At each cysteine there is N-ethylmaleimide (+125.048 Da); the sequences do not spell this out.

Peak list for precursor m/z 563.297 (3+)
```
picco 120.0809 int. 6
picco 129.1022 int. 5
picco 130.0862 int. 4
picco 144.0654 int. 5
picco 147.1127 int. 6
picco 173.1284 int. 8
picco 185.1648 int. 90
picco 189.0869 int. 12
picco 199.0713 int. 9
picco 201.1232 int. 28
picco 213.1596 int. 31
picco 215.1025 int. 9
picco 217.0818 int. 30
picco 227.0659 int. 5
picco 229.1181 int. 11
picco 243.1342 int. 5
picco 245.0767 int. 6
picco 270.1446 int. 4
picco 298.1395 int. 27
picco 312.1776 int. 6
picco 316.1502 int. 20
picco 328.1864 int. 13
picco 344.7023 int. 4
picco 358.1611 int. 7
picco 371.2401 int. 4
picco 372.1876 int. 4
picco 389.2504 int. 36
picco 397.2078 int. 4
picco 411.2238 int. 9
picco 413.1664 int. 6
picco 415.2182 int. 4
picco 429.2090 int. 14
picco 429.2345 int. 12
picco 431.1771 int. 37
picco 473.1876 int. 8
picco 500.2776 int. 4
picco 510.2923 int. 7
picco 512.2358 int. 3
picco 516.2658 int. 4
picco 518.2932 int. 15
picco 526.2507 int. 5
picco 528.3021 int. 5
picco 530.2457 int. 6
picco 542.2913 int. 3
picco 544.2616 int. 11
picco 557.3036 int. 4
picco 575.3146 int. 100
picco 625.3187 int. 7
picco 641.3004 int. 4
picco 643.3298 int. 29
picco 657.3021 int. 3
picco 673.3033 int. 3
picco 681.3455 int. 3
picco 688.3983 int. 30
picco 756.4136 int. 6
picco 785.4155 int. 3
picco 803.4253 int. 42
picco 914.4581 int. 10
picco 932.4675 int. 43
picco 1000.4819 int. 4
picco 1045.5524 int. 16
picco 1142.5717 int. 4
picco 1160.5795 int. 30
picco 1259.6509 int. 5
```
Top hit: IVDTVDIEDIGEK[GG]K [0.99]
Mods: a diglycine remnant of ubiquitin on K13
Formula: C72H122N18O28
Monoisotopic mass: 1686.8676 Da
Share of listed intensity explained: 92%
Backbone bonds with an ion: 12 of 13
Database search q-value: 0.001
Order taken from the database: I1-V2
Interpreted peaks:
147.1127 → y1
389.2504 → y2
518.2932 → y3
575.3146 → y4
688.3983 → y5
344.7023 → y5++
803.4253 → y6
932.4675 → y7
1045.5524 → y8
1160.5795 → y9
1259.6509 → y10
213.1596 → b2
328.1864 → b3
429.2345 → b4
528.3021 → b5
643.3298 → b6
756.4136 → b7
1000.4819 → b9
129.1022 → y1-H2O
130.0862 → y1-NH3
371.2401 → y2-H2O
500.2776 → y3-H2O
557.3036 → y4-H2O
785.4155 → y6-H2O
914.4581 → y7-H2O
1142.5717 → y9-H2O
411.2238 → b4-H2O
510.2923 → b5-H2O
625.3187 → b6-H2O
185.1648 → a2
173.1284 → int. TV-CO
189.0869 → int. DT-CO
199.0713 → int. DT-H2O
201.1232 → int. TV
215.1025 → int. VD
217.0818 → int. DT
227.0659 → int. ED-H2O
229.1181 → int. DI
243.1342 → int. IE
245.0767 → int. ED
298.1395 → int. VDT-H2O
316.1502 → int. VDT
358.1611 → int. DIE
372.1876 → int. EK[GG]
415.2182 → int. VDTV
429.2090 → int. GEK[GG]
431.1771 → int. DTVD
473.1876 → int. DIED
542.2913 → int. IGEK[GG]

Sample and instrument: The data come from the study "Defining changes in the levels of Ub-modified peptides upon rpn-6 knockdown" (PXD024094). Sample organism: Caenorhabditis elegans. Conditions of this sample: material: whole worms; genotype: wild type; time: day 5 of adulthood; extract: diGly (K-ε-GG) peptide enrichment; treatment: vector RNAi (control). The sample was digested using trypsin. Tandem mass spectra were obtained on Q Exactive HF by means of HCD fragmentation.